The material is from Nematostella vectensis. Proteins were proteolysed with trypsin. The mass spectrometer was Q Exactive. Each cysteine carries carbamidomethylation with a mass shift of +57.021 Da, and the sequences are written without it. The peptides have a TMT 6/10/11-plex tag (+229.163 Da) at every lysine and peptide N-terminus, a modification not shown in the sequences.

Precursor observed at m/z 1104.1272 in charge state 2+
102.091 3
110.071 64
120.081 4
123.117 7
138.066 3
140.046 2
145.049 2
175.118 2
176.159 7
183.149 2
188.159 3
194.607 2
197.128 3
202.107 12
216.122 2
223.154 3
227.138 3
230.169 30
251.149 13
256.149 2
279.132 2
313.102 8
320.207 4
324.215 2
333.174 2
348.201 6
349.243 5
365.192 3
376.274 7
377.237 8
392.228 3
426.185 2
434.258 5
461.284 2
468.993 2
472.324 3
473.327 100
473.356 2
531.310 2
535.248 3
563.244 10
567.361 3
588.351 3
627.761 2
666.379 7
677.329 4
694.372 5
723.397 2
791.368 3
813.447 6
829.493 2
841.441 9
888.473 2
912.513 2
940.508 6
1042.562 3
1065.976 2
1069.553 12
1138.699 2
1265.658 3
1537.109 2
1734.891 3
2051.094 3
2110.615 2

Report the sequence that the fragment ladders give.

The neutral mass is 2206.240 Da for the 2+ precursor at m/z 1104.1272.

The y-ion series, read from the C-terminus, with a start of 19.018 (water plus a proton):
y1 376.274: +357.256 = K(+229.16)
y2 473.327: +97.053 = P
y3 588.351: +115.024 = D
y(n) 829.493: +241.142 = possibly L/I + Q (order not shown)
y(n) 1138.699: +309.206 = residues left unassigned
Intact peptide (MH+) less the final y ion: 1068.55 = residues left unassigned

b fragments, read from the N-terminus, starting with one proton (1.007):
b1 377.237: +376.230 = F with the terminal +229.16
b2 434.258: +57.021 = G
b3 531.310: +97.052 = P
b4 694.372: +163.062 = Y
b5 841.441: +147.069 = F
b6 940.508: +99.067 = V
b7 1069.553: +129.045 = E

Result: FGPYFVE[309.206 Da][241.142 Da]DPK, incomplete where a mass is shown.

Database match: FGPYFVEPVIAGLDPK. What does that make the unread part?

Gap 309.206 -> PVI (309.205)
Gap 241.142 -> AGL (241.143)
The whole peptide comes to 2206.244 Da, against 2206.240 measured.

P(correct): 99%
Labelled peaks: 120.081 immonium F; 230.169 tag ion; 349.243 a1; 376.274 y1; 377.237 b1; 434.258 b2; 473.327 y2; 531.310 b3; 588.351 y3; 666.379 a4; 694.372 b4; 813.447 a5; 829.493 y6; 841.441 b5; 912.513 a6; 940.508 b6; 1069.553 b7; 1138.699 y9